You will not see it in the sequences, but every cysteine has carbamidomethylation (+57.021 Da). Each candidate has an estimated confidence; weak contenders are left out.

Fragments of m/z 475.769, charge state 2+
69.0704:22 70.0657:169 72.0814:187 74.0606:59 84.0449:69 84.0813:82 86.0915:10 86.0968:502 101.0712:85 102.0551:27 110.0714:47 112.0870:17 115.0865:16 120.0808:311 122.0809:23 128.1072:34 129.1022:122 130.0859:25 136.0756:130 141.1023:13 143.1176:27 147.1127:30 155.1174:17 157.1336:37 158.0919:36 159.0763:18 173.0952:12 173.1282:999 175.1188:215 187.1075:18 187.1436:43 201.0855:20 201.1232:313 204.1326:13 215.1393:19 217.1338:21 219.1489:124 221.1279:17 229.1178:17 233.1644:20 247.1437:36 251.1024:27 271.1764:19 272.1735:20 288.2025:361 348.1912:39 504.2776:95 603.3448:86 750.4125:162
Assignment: not identified
Neutral mass: 949.523 Da

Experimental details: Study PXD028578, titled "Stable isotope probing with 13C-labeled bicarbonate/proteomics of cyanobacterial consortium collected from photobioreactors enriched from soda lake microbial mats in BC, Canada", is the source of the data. Experimental condition: organism: cyanobacterial consortium (Candidatus Phormidium alkaliphilum with heterotrophic bacteria); material: cell pellet; treatment: 13C-bicarbonate (2% 13C); setting: stirred photobioreactor, 16:8 h light:dark. Digestion: trypsin. Instrument used: Q Exactive. Fragmentation used: HCD.